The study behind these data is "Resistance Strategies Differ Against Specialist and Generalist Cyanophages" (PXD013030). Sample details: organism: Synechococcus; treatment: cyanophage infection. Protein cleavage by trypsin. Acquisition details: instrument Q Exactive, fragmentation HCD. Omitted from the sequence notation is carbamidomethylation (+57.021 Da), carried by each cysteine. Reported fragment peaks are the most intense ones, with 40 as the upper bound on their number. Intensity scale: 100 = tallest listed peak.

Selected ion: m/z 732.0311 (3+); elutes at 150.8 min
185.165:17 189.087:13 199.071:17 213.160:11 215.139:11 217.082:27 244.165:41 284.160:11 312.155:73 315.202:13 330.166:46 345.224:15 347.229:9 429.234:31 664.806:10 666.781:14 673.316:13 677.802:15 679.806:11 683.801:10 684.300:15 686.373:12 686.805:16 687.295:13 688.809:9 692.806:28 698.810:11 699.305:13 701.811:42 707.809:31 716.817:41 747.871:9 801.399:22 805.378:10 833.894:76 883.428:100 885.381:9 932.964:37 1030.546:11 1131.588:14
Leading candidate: DTLVVGDDTFTTKN[Deamidated]LEEAPK
Conf.: 0.99
Alternatives: none
Molecular formula: C95H152N22O37
Monoisotopic mass: 2193.0689 Da
Precursor mass error: +1.2 ppm
Neutral mass: 2193.071 Da
Order not fixed by the main ion series: D1-T2, D8-F10, T12-K13, L15-E17, P19-K20
Ion assignments:
ion	m/z
internal LV-CO	185.17
a2+	189.09
b2-H2O+	199.07
internal LV	213.16
internal TL	215.14
b2+	217.08
y2+	244.17
b3-H2O+	312.16
y3+	315.20
b3+	330.17
b4+	429.23
y6+	686.37
y13++	747.87
y7+	801.40
y14++	805.38
y15++	833.89
y16++	883.43
y17++	932.96
y9+	1030.55
y10+	1131.59